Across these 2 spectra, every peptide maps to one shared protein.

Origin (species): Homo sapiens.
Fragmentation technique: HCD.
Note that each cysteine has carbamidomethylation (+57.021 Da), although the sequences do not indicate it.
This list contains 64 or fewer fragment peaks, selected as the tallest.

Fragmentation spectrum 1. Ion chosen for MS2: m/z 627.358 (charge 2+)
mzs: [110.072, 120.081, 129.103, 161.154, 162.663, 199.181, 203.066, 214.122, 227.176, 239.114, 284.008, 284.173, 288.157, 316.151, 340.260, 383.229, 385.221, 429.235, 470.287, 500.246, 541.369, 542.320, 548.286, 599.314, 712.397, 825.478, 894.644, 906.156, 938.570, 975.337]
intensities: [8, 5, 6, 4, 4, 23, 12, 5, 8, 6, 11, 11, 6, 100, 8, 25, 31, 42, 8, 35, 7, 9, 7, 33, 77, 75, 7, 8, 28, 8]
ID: SDLLLLVDTHK 99%
Peak assignments: imm. H = 110.072; y1-H2O = 129.103; int. LL-CO = 199.181; b2 = 203.066; int. LL = 227.176; int. TH = 239.114; y2 = 284.173; a3 = 288.157; b3 = 316.151; int. LLL = 340.260; y3 = 385.221; b4 = 429.235; y4 = 500.246; b5 = 542.320; y5 = 599.314; y6 = 712.397; y7 = 825.478; y8 = 938.570

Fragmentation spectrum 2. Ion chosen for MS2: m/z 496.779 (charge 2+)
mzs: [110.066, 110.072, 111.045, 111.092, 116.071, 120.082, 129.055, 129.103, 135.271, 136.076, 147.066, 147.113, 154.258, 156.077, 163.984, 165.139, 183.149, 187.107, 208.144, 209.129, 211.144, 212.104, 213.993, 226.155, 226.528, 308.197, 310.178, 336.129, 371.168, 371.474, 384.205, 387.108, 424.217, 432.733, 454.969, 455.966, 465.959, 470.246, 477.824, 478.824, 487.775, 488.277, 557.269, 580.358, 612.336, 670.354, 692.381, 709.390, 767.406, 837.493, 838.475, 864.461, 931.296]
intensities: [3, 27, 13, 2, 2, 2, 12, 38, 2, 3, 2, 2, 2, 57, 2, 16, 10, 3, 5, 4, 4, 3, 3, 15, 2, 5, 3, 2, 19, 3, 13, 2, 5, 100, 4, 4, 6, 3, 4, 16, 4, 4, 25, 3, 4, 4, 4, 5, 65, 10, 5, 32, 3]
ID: KPPISVSQH 99%
Peak assignments: imm. H = 110.072; y1 = 156.077; int. PI-CO = 183.149; int. SV = 187.107; b2-H2O = 208.144; b2-NH3 = 209.129; int. PI = 211.144; b2 = 226.155; int. PPI = 308.197; y3 = 371.168; y7^2+ = 384.205; y8-NH3^2+ = 424.217; y8^2+ = 432.733; parent-H2O^2+ = 487.775; parent-H2O^2+ iso1 = 488.277; y5 = 557.269; int. PISVSQ = 612.336; y6 = 670.354; y7 = 767.406; y8 = 864.461

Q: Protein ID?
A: Protein GOLM2 (GOLM2, Q6P4E1).

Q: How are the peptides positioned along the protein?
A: SDLLLLVDTHK (68-78), KPPISVSQH (271-279).

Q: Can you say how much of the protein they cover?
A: Coverage by residue: 20 of 436 (5%).